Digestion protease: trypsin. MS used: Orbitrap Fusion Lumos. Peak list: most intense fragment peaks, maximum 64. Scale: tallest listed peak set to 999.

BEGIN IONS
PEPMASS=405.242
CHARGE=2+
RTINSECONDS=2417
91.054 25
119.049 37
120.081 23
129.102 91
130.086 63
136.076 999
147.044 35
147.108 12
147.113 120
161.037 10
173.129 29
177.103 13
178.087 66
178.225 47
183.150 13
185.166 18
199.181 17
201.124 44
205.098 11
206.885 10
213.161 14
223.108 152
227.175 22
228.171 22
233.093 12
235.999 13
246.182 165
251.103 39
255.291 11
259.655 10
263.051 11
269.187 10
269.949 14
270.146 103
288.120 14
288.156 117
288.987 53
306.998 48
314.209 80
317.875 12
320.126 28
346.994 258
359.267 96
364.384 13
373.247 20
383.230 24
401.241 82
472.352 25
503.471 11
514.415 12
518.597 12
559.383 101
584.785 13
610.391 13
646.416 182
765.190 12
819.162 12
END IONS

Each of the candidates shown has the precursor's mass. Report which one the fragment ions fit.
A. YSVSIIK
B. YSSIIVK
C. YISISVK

YSSIIVK (B). Matching b and y ions: 4 for A, 7 for B and 3 for C.

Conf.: 99%
Identified fragments:
- 129.102: y1-18
- 130.086: y1-17
- 136.076: immonium Y
- 147.113: y1
- 173.129: internal SI-28
- 185.166: internal IV-28
- 199.181: internal II-28
- 201.124: internal SI
- 213.161: internal IV
- 223.108: a2
- 227.175: internal II
- 228.171: y2-18
- 233.093: b2-18
- 246.182: y2
- 251.103: b2
- 270.146: internal SSI-18
- 288.156: internal SSI
- 314.209: internal SII
- 320.126: b3-18
- 359.267: y3
- 401.241: internal SSII
- 472.352: y4
- 559.383: y5
- 646.416: y6